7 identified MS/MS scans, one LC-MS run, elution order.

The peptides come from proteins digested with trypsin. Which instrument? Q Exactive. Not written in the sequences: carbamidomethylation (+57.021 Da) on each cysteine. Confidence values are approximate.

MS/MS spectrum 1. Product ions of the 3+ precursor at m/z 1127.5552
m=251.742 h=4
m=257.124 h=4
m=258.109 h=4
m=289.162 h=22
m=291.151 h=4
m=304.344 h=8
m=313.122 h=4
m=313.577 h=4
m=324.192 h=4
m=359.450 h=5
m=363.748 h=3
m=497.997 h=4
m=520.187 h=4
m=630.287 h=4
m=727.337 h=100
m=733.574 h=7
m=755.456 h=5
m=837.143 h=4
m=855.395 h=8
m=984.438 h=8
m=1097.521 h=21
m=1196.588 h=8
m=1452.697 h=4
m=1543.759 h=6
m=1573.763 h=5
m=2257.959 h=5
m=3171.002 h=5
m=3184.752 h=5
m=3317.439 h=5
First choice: ESAPPPRPPLPSDEMVEVQQVLEQPPEDNR
ID confidence: 90%
Could also be: none found
Interpreted peaks:
m=251.742 h=4 [none]
m=257.124 h=4 [internal QQ]
m=258.109 h=4 [internal EQ]
m=289.162 h=22 [y2]
m=291.151 h=4 [none]
m=304.344 h=8 [none]
m=313.122 h=4 [none]
m=313.577 h=4 [none]
m=324.192 h=4 [none]
m=359.450 h=5 [none]
m=363.748 h=3 [none]
m=497.997 h=4 [none]
m=520.187 h=4 [none]
m=630.287 h=4 [y5]
m=727.337 h=100 [y6]
m=733.574 h=7 [none]
m=755.456 h=5 [none]
m=837.143 h=4 [none]
m=855.395 h=8 [y7]
m=984.438 h=8 [y8]
m=1097.521 h=21 [y9]
m=1196.588 h=8 [y10]
m=1452.697 h=4 [y12]
m=1543.759 h=6 [none]
m=1573.763 h=5 [none]
m=2257.959 h=5 [none]
m=3171.002 h=5 [none]
m=3184.752 h=5 [none]
m=3317.439 h=5 [none]

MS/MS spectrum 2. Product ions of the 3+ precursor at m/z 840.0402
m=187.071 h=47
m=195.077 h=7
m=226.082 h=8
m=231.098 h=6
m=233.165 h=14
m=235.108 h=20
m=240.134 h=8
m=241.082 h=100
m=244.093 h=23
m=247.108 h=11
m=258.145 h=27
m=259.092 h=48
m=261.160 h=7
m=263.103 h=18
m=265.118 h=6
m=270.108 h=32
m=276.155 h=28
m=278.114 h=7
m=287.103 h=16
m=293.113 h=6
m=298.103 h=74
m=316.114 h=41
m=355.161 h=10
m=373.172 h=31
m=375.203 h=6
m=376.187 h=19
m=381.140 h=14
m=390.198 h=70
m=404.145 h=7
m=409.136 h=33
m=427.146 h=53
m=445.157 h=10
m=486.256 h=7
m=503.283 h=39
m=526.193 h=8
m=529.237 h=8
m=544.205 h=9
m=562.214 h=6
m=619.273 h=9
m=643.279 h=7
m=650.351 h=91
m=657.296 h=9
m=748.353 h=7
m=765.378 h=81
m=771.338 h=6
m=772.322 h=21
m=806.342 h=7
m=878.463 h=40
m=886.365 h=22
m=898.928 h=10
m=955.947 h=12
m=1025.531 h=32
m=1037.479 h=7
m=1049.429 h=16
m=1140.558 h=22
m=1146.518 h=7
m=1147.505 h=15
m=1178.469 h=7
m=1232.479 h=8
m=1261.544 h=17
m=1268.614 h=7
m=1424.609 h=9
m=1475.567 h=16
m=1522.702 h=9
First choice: EGEEYNGGREEQDFIDFLNEK
ID confidence: 99%
Could also be: none found
Interpreted peaks:
m=187.071 h=47 [b2]
m=195.077 h=7 [none]
m=226.082 h=8 [none]
m=231.098 h=6 [internal EE-CO]
m=233.165 h=14 [internal FI-CO]
m=235.108 h=20 [internal DF-CO]
m=240.134 h=8 [none]
m=241.082 h=100 [internal EE-H2O]
m=244.093 h=23 [internal QD]
m=247.108 h=11 [none]
m=258.145 h=27 [y2-H2O]
m=259.092 h=48 [internal EE]
m=261.160 h=7 [internal FI]
m=263.103 h=18 [internal DF]
m=265.118 h=6 [internal EY-CO]
m=270.108 h=32 [none]
m=276.155 h=28 [y2]
m=278.114 h=7 [internal YN]
m=287.103 h=16 [none]
m=293.113 h=6 [internal EY]
m=298.103 h=74 [b3-H2O]
m=316.114 h=41 [b3]
m=355.161 h=10 [none]
m=373.172 h=31 [y3-NH3]
m=375.203 h=6 [internal FLN]
m=376.187 h=19 [internal DFI]
m=381.140 h=14 [none]
m=390.198 h=70 [y3]
m=404.145 h=7 [none]
m=409.136 h=33 [none]
m=427.146 h=53 [b4-H2O]
m=445.157 h=10 [b4]
m=486.256 h=7 [y4-NH3]
m=503.283 h=39 [y4]
m=526.193 h=8 [none]
m=529.237 h=8 [none]
m=544.205 h=9 [none]
m=562.214 h=6 [none]
m=619.273 h=9 [none]
m=643.279 h=7 [none]
m=650.351 h=91 [y5]
m=657.296 h=9 [none]
m=748.353 h=7 [y6-NH3]
m=765.378 h=81 [y6]
m=771.338 h=6 [none]
m=772.322 h=21 [none]
m=806.342 h=7 [none]
m=878.463 h=40 [y7]
m=886.365 h=22 [none]
m=898.928 h=10 [y15^2]
m=955.947 h=12 [y16^2]
m=1025.531 h=32 [y8]
m=1037.479 h=7 [y17^2]
m=1049.429 h=16 [none]
m=1140.558 h=22 [y9]
m=1146.518 h=7 [none]
m=1147.505 h=15 [none]
m=1178.469 h=7 [none]
m=1232.479 h=8 [b11-H2O]
m=1261.544 h=17 [none]
m=1268.614 h=7 [y10]
m=1424.609 h=9 [none]
m=1475.567 h=16 [b13-H2O]
m=1522.702 h=9 [none]

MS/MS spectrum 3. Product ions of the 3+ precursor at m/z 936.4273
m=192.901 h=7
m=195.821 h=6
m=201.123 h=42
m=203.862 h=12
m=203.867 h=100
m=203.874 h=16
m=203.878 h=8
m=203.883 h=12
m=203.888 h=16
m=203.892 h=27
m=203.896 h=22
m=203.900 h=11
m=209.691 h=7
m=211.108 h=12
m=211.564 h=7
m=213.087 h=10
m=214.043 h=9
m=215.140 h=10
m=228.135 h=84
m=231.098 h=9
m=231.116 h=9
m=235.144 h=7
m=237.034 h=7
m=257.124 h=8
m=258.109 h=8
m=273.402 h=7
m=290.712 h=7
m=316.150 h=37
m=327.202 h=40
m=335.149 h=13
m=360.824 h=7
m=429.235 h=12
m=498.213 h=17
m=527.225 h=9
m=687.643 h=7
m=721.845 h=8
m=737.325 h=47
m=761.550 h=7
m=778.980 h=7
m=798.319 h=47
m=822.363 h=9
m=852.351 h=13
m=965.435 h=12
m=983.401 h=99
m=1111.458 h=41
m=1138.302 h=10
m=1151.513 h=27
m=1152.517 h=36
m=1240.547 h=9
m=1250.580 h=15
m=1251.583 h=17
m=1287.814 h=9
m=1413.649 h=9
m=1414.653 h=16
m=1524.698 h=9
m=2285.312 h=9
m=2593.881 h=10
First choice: SISMTSFTQQEIETLQGQGNEYCR
ID confidence: 90%
Could also be: none found
Interpreted peaks:
m=192.901 h=7 [none]
m=195.821 h=6 [none]
m=201.123 h=42 [b2]
m=203.862 h=12 [none]
m=203.867 h=100 [none]
m=203.874 h=16 [none]
m=203.878 h=8 [none]
m=203.883 h=12 [none]
m=203.888 h=16 [none]
m=203.892 h=27 [none]
m=203.896 h=22 [none]
m=203.900 h=11 [none]
m=209.691 h=7 [none]
m=211.108 h=12 [none]
m=211.564 h=7 [none]
m=213.087 h=10 [none]
m=214.043 h=9 [none]
m=215.140 h=10 [none]
m=228.135 h=84 [none]
m=231.098 h=9 [none]
m=231.116 h=9 [none]
m=235.144 h=7 [none]
m=237.034 h=7 [none]
m=257.124 h=8 [none]
m=258.109 h=8 [none]
m=273.402 h=7 [none]
m=290.712 h=7 [none]
m=316.150 h=37 [none]
m=327.202 h=40 [none]
m=335.149 h=13 [y2]
m=360.824 h=7 [none]
m=429.235 h=12 [none]
m=498.213 h=17 [y3]
m=527.225 h=9 [none]
m=687.643 h=7 [none]
m=721.845 h=8 [none]
m=737.325 h=47 [none]
m=761.550 h=7 [none]
m=778.980 h=7 [none]
m=798.319 h=47 [y6]
m=822.363 h=9 [none]
m=852.351 h=13 [none]
m=965.435 h=12 [b9-H2O]
m=983.401 h=99 [y8]
m=1111.458 h=41 [y9]
m=1138.302 h=10 [none]
m=1151.513 h=27 [none]
m=1152.517 h=36 [none]
m=1240.547 h=9 [b11]
m=1250.580 h=15 [none]
m=1251.583 h=17 [none]
m=1287.814 h=9 [none]
m=1413.649 h=9 [none]
m=1414.653 h=16 [none]
m=1524.698 h=9 [none]
m=2285.312 h=9 [none]
m=2593.881 h=10 [none]
Probably mixed in: VQVMYVWIDGTGESMR (2+, m/z 935.95): b2 228.135, b3 327.202, y7 737.325, y8 852.351, y10 1151.513, y11 1250.580, y12 1413.649

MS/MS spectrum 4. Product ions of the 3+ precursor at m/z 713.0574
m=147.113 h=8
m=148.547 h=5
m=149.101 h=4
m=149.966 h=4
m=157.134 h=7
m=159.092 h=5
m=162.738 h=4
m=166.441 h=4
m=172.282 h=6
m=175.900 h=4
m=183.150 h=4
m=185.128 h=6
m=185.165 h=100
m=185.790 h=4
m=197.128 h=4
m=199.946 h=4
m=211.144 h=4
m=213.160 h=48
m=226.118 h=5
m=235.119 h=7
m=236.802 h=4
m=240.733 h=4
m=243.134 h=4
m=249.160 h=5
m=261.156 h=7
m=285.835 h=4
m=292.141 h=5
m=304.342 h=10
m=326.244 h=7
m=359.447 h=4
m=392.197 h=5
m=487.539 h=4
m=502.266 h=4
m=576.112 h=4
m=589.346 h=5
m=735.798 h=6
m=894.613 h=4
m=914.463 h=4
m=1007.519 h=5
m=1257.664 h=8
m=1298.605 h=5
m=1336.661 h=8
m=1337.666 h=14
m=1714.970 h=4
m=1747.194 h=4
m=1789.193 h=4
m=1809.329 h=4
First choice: LVIALGPHPMTPLELYMNK
ID confidence: 90%
Could also be: none found
Interpreted peaks:
m=147.113 h=8 [y1]
m=148.547 h=5 [none]
m=149.101 h=4 [none]
m=149.966 h=4 [none]
m=157.134 h=7 [internal IA-CO]
m=159.092 h=5 [none]
m=162.738 h=4 [none]
m=166.441 h=4 [none]
m=172.282 h=6 [none]
m=175.900 h=4 [none]
m=183.150 h=4 [internal PL-CO]
m=185.128 h=6 [internal IA]
m=185.165 h=100 [a2]
m=185.790 h=4 [none]
m=197.128 h=4 [none]
m=199.946 h=4 [none]
m=211.144 h=4 [internal PL]
m=213.160 h=48 [b2]
m=226.118 h=5 [none]
m=235.119 h=7 [internal PH]
m=236.802 h=4 [none]
m=240.733 h=4 [none]
m=243.134 h=4 [internal LE]
m=249.160 h=5 [none]
m=261.156 h=7 [y2]
m=285.835 h=4 [none]
m=292.141 h=5 [internal GPH]
m=304.342 h=10 [none]
m=326.244 h=7 [b3]
m=359.447 h=4 [none]
m=392.197 h=5 [y3]
m=487.539 h=4 [none]
m=502.266 h=4 [none]
m=576.112 h=4 [none]
m=589.346 h=5 [none]
m=735.798 h=6 [none]
m=894.613 h=4 [none]
m=914.463 h=4 [none]
m=1007.519 h=5 [y8]
m=1257.664 h=8 [none]
m=1298.605 h=5 [none]
m=1336.661 h=8 [y11]
m=1337.666 h=14 [none]
m=1714.970 h=4 [none]
m=1747.194 h=4 [none]
m=1789.193 h=4 [none]
m=1809.329 h=4 [none]

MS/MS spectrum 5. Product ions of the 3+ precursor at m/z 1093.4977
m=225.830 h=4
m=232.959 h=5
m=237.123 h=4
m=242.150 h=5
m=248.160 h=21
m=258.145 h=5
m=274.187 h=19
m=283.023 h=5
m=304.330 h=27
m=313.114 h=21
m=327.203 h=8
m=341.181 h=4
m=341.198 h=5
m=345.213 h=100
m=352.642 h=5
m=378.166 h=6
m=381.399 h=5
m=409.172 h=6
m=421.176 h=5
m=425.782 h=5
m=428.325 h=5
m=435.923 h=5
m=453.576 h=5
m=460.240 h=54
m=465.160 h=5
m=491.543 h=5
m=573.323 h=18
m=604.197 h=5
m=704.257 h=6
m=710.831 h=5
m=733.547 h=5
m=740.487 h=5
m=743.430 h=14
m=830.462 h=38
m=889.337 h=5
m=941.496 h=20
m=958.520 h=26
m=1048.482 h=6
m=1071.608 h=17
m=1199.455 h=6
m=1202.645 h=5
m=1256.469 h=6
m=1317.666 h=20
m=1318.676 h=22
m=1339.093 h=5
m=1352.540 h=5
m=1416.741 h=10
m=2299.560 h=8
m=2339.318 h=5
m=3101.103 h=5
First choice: VSSM[Oxidation]EGNEGYDALNDTYVDMIQSGIIDPTK
ID confidence: 90%
Could also be: none found
Interpreted peaks:
m=225.830 h=4 [none]
m=232.959 h=5 [none]
m=237.123 h=4 [none]
m=242.150 h=5 [internal IQ]
m=248.160 h=21 [y2]
m=258.145 h=5 [internal SGI]
m=274.187 h=19 [none]
m=283.023 h=5 [none]
m=304.330 h=27 [none]
m=313.114 h=21 [none]
m=327.203 h=8 [y3-H2O]
m=341.181 h=4 [none]
m=341.198 h=5 [none]
m=345.213 h=100 [y3]
m=352.642 h=5 [none]
m=378.166 h=6 [internal YVD]
m=381.399 h=5 [none]
m=409.172 h=6 [none]
m=421.176 h=5 [b4]
m=425.782 h=5 [none]
m=428.325 h=5 [none]
m=435.923 h=5 [none]
m=453.576 h=5 [none]
m=460.240 h=54 [y4]
m=465.160 h=5 [internal EGYD]
m=491.543 h=5 [none]
m=573.323 h=18 [y5]
m=604.197 h=5 [none]
m=704.257 h=6 [b7-NH3]
m=710.831 h=5 [none]
m=733.547 h=5 [none]
m=740.487 h=5 [none]
m=743.430 h=14 [y7]
m=830.462 h=38 [y8]
m=889.337 h=5 [b9-H2O]
m=941.496 h=20 [y9-NH3]
m=958.520 h=26 [y9]
m=1048.482 h=6 [none]
m=1071.608 h=17 [y10]
m=1199.455 h=6 [none]
m=1202.645 h=5 [y11]
m=1256.469 h=6 [b12]
m=1317.666 h=20 [y12]
m=1318.676 h=22 [y12 13C]
m=1339.093 h=5 [none]
m=1352.540 h=5 [b13-NH3]
m=1416.741 h=10 [y13]
m=2299.560 h=8 [none]
m=2339.318 h=5 [none]
m=3101.103 h=5 [none]

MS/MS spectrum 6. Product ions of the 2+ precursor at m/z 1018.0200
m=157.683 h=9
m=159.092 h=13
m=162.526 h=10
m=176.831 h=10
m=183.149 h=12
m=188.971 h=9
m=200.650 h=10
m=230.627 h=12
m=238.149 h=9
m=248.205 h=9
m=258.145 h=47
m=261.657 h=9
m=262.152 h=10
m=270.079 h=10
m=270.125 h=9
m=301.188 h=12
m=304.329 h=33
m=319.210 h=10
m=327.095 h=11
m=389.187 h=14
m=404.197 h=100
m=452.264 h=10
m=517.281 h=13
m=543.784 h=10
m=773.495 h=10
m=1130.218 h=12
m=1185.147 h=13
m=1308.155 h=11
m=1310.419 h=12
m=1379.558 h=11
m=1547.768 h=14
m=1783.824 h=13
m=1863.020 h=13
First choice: SGIMVMLSQLTLDELPCK
ID confidence: 90%
Could also be: none found
Interpreted peaks:
m=157.683 h=9 [none]
m=159.092 h=13 [none]
m=162.526 h=10 [none]
m=176.831 h=10 [none]
m=183.149 h=12 [none]
m=188.971 h=9 [none]
m=200.650 h=10 [none]
m=230.627 h=12 [none]
m=238.149 h=9 [none]
m=248.205 h=9 [none]
m=258.145 h=47 [b3]
m=261.657 h=9 [none]
m=262.152 h=10 [none]
m=270.079 h=10 [none]
m=270.125 h=9 [none]
m=301.188 h=12 [none]
m=304.329 h=33 [none]
m=319.210 h=10 [none]
m=327.095 h=11 [none]
m=389.187 h=14 [b4]
m=404.197 h=100 [y3]
m=452.264 h=10 [none]
m=517.281 h=13 [y4]
m=543.784 h=10 [none]
m=773.495 h=10 [none]
m=1130.218 h=12 [none]
m=1185.147 h=13 [none]
m=1308.155 h=11 [none]
m=1310.419 h=12 [none]
m=1379.558 h=11 [none]
m=1547.768 h=14 [none]
m=1783.824 h=13 [none]
m=1863.020 h=13 [none]

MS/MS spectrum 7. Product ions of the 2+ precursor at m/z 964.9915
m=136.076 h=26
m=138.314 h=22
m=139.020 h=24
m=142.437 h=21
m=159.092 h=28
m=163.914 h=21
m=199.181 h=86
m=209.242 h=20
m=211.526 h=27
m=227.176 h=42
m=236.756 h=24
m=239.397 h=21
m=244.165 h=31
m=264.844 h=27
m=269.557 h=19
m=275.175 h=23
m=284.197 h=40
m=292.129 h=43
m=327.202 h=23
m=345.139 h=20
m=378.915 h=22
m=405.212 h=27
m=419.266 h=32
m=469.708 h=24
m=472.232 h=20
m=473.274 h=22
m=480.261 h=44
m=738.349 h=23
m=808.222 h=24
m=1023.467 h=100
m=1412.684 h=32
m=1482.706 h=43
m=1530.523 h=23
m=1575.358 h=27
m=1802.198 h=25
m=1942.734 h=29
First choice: LLGYAFLQWNDQWFK
ID confidence: 90%
Could also be: none found
Interpreted peaks:
m=136.076 h=26 [Imm-Y]
m=138.314 h=22 [none]
m=139.020 h=24 [none]
m=142.437 h=21 [none]
m=159.092 h=28 [Imm-W]
m=163.914 h=21 [none]
m=199.181 h=86 [a2]
m=209.242 h=20 [none]
m=211.526 h=27 [none]
m=227.176 h=42 [b2]
m=236.756 h=24 [none]
m=239.397 h=21 [none]
m=244.165 h=31 [none]
m=264.844 h=27 [none]
m=269.557 h=19 [none]
m=275.175 h=23 [none]
m=284.197 h=40 [b3]
m=292.129 h=43 [internal GYA]
m=327.202 h=23 [none]
m=345.139 h=20 [none]
m=378.915 h=22 [none]
m=405.212 h=27 [internal LGYA]
m=419.266 h=32 [none]
m=469.708 h=24 [none]
m=472.232 h=20 [none]
m=473.274 h=22 [none]
m=480.261 h=44 [y3]
m=738.349 h=23 [none]
m=808.222 h=24 [none]
m=1023.467 h=100 [y7]
m=1412.684 h=32 [none]
m=1482.706 h=43 [y11]
m=1530.523 h=23 [none]
m=1575.358 h=27 [none]
m=1802.198 h=25 [none]
m=1942.734 h=29 [none]